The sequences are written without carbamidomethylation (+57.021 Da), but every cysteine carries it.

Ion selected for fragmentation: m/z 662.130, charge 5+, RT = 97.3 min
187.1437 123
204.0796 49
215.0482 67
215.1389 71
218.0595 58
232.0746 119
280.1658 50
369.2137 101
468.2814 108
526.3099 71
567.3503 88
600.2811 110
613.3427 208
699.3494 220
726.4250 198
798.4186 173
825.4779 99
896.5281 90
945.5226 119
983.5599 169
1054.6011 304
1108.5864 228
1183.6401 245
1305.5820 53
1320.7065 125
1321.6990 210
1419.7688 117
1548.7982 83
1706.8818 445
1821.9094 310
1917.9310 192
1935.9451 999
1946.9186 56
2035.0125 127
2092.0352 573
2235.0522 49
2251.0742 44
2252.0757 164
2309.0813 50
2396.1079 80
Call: ACPSIAVVLSGCGVNDGTEVHEASAVLSHITR, 99%
Modified residues: only the fixed ones
Chemical formula: C138H228N42O48S2
Calculated monoisotopic mass: 3305.6133 Da
Explained intensity: 86%
Bonds covered: 22 of 31
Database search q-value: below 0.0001
Order taken from the database: A1-C2, P3-A6, G17-T18, A25-V26, H29-R32
Assigned peaks:
ion	m/z
y18	1935.9451
y20	2092.0352
y16	1706.8818
y17	1821.9094
y10	1054.6011
y11	1183.6401
b7	699.3494
y5	613.3427
y6	726.4250
y18-H2O	1917.9310
b8	798.4186
y9	983.5599
y21	2252.0757
y19	2035.0125
y12	1320.7065
internal-IT-CO	187.1437
b2	232.0746
y13	1419.7688
b6	600.2811
internal-PSIAV	468.2814
internal-PSIA	369.2137
y8	896.5281
internal-PSIAVV	567.3503
y14	1548.7982
y23	2396.1079
internal-IT	215.1389
y4	526.3099
internal-GC	218.0595
y22	2309.0813
a2	204.0796

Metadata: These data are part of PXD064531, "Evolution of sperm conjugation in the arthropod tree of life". Sample conditions: organism: Cuerna striata; material: spermatostyles (pooled from several males); extract: SDS-PAGE gel slice, in-gel tryptic digest; fraction: gel slice 4. Protease: trypsin. Source instrument: Orbitrap Fusion Lumos.